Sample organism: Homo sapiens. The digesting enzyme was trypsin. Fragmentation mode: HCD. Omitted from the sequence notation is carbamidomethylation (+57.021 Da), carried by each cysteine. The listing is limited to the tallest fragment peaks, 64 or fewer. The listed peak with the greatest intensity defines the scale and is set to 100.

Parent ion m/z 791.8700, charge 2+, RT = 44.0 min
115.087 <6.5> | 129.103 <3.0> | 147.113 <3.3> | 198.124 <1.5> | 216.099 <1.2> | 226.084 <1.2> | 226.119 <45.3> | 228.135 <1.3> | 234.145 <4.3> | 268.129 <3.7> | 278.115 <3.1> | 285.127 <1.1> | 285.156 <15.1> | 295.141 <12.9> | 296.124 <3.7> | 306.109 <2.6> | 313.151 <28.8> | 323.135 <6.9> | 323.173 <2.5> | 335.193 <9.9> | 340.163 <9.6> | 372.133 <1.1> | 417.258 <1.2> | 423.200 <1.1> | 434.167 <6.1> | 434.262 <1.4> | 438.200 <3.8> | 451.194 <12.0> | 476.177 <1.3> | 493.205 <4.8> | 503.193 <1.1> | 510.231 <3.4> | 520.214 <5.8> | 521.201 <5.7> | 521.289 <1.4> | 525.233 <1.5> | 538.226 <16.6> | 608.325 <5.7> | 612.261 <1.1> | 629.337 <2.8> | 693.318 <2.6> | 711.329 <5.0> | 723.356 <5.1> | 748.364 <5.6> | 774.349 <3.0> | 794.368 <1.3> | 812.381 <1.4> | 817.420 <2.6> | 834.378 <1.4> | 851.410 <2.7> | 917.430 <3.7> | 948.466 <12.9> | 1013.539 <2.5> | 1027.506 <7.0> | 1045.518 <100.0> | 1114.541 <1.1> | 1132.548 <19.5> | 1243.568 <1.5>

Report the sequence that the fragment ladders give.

For precursor m/z 791.8700 and charge 2+: neutral mass 1581.725 Da.

With water plus a proton (19.018) as the starting point, the y ladder from the C-terminus reads:
y1 147.113: +128.095 = K
y2 234.145: +87.032 = S
y3 335.193: +101.048 = T
y4 434.262: +99.069 = V
y5 521.289: +87.027 = S
y6 608.325: +87.036 = S
y7 723.356: +115.031 = D
y8 851.410: +128.054 = Q
y9 948.466: +97.056 = P
y10 1045.518: +97.052 = P
y11 1132.548: +87.030 = S
Last y ion to MH+: 450.18 = a stretch that the mass alone does not identify

b ions, from the N-terminus, starting at a proton (1.007):
b(n) 226.084: +225.077 = a stretch that the mass alone does not identify
b(n) 323.135: +97.051 = P
b(n) 451.194: +128.059 = Q
b(n) 538.226: +87.032 = S

Combined: <gap 225.077>PQSPPQDSSVTSK. These steps give only the mass of each gap.

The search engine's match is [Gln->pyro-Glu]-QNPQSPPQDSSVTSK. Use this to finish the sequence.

225.077 Da is [Gln->pyro-Glu]-QN, whose residues add up to 225.075.
The peptide's calculated mass is 1581.727 Da.

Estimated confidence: firm
Fragment matches:
y10	1045.518
PQ internal	226.119
PQS internal	313.151
y11	1132.548
b5	538.226
a3	295.141
y9	948.466
b4	451.194
y3	335.193
NPQ internal	340.163
y10-18	1027.506
b3	323.135
b4-17	434.167
b5-18	520.214
b5-17	521.201
y6	608.325
y7	723.356
y2	234.145
PPQD internal	438.200
a5	510.231
y1	147.113
y1-18	129.103
y8	851.410
b3-17	306.109
PPQ internal	323.173
PQ-28 internal	198.124
PPQDS internal	525.233
y8-17	834.378
y4	434.262
y5	521.289
QS internal	216.099
b2	226.084
PPQDSS internal	612.261
a4	423.200
y11-18	1114.541